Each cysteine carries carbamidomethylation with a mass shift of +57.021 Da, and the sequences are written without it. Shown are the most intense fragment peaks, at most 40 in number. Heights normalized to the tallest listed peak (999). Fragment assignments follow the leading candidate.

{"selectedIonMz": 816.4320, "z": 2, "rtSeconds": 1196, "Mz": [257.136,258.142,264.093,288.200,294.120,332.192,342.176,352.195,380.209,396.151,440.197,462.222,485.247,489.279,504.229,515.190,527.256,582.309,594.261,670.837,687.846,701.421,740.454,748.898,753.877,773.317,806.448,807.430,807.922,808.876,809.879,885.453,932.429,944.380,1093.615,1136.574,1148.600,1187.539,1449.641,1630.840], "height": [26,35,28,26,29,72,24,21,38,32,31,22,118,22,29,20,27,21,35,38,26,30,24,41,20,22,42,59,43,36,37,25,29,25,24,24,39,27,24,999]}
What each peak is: 288.200 = y2; 485.247 = b4; 932.429 = b8; 380.209 = b3-H2O; 257.136 = a2; 807.430 = precursor-H2O++; 807.922 = precursor-NH3++
Best hit: HFISGFQDAEVILR
Confidence: 60%
Lower-ranked matches: none
Precursor neutral mass: 1630.849 Da

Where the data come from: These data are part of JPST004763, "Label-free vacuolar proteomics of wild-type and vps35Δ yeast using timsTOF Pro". The sample material stems from Saccharomyces cerevisiae. Sample details: strain: BY4741; material: isolated vacuoles; genotype: vps35 deletion; time: stationary phase. Proteins were proteolysed with trypsin. What were the spectra measured on? timsTOF Pro.